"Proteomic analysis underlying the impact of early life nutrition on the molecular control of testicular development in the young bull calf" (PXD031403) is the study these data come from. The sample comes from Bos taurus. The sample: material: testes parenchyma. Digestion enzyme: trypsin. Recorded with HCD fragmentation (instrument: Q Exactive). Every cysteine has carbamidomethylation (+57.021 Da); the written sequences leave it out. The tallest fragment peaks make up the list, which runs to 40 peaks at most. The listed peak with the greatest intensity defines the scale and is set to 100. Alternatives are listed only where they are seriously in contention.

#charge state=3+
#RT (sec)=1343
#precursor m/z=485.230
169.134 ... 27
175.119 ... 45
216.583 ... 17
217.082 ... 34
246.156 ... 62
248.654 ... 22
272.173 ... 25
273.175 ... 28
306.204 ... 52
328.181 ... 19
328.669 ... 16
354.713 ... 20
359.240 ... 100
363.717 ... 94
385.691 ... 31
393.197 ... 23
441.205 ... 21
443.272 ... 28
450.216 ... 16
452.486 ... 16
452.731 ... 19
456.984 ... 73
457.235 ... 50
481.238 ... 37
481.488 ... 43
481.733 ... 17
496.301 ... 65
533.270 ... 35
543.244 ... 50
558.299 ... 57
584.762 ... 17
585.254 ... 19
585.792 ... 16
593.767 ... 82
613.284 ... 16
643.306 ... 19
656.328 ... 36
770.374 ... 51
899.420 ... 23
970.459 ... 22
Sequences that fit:
1. EVCPDTQYTGRK [60%]
2. other [40%]
Fragment annotation: 443.272 (y4-H2O), 533.270 (y9²⁺), 613.284 (y10²⁺)
Apparently also in the isolation window: DGTRKPVTDAENCHLAR (4+), giving 175.119 (y1), 246.156 (y2), 359.240 (y3), 496.301 (y4), 558.299 (b5), 656.328 (y5), 770.374 (y6), 899.420 (y7), 970.459 (y8)